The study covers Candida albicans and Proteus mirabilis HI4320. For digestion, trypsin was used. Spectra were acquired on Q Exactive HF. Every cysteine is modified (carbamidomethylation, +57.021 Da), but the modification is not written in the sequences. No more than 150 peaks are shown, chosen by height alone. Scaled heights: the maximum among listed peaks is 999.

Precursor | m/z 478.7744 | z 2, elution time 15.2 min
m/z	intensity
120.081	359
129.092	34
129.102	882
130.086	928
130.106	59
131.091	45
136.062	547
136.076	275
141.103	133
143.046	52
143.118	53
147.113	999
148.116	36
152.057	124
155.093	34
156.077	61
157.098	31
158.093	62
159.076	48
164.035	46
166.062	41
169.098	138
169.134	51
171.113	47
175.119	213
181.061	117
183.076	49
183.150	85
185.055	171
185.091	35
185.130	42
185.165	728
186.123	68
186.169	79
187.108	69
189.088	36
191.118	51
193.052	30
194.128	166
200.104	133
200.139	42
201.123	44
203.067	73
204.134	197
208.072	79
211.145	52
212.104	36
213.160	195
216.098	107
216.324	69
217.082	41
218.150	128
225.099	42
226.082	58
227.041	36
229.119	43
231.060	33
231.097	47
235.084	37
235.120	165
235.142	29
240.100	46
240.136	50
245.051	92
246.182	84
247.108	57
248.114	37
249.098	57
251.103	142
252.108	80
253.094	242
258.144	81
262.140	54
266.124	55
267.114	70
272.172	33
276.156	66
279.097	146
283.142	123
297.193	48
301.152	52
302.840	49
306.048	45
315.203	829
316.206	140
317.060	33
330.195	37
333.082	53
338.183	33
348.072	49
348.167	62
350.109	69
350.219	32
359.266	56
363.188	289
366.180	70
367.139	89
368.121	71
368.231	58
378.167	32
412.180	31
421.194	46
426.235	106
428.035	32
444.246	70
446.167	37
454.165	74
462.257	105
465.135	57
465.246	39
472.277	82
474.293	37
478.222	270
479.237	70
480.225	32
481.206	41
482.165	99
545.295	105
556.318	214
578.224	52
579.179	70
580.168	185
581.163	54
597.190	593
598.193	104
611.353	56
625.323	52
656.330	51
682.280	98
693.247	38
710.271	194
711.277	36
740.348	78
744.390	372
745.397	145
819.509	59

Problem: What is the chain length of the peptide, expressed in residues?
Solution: The peptide is 9 residues long.

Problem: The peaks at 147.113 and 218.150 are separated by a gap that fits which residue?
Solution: The gap equals 71.037 and corresponds to alanine (A), which has a residue mass of 71.037.

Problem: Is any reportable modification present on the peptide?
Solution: No reportable modification.

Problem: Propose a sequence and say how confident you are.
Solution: VIAQTEPAK - 0.99

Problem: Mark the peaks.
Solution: 147.113 y1, 218.150 y2, 315.203 y3, 444.246 y4, 545.295 y5, 744.390 y7, 213.160 b2, 129.102 y1-H2O, 130.086 y1-NH3, 200.139 y2-H2O, 201.123 y2-NH3, 297.193 y3-H2O, 426.235 y4-H2O, 656.330 y6-NH3, 625.323 b6-NH3, 185.165 a2, 283.142 internal-AQT-H2O, 301.152 internal-AQT, 130.106 y1-H2O iso1, 131.091 y1-NH3 iso1, 148.116 y1 iso1, 186.169 a2 iso1, 316.206 y3 iso1, 745.397 y7 iso1

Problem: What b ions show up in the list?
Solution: b2.

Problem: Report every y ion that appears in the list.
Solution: y1, y2, y3, y4, y5 and y7.